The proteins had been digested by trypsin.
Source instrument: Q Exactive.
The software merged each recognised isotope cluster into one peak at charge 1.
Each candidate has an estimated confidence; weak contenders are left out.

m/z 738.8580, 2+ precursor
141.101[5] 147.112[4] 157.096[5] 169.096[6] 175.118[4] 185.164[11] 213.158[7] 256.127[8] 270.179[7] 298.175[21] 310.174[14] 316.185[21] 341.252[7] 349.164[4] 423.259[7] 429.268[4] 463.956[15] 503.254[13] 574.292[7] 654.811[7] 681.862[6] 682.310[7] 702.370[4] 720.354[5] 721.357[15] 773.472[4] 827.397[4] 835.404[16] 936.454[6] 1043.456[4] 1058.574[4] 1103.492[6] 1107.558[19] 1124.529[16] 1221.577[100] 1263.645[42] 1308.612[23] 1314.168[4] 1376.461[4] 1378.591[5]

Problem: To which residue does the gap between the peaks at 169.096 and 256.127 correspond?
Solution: The gap amounts to 87.031; the matching residue is serine (S) at residue mass 87.032.

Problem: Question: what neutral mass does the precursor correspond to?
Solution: Neutral mass = 2 × (m/z − 1.00728) = 1475.701 Da.

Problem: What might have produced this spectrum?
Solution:
  APSPSTTNFAGSSPR | secure

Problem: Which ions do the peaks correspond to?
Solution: 141.101: a2, 169.096: b2, 175.118: y1, 256.127: b3, 503.254: y5, 574.292: y6, 654.811: y13++, 721.357: y7, 835.404: y8, 936.454: y9, 1124.529: y11, 1221.577: y12, 1308.612: y13

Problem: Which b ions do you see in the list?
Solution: b2 and b3.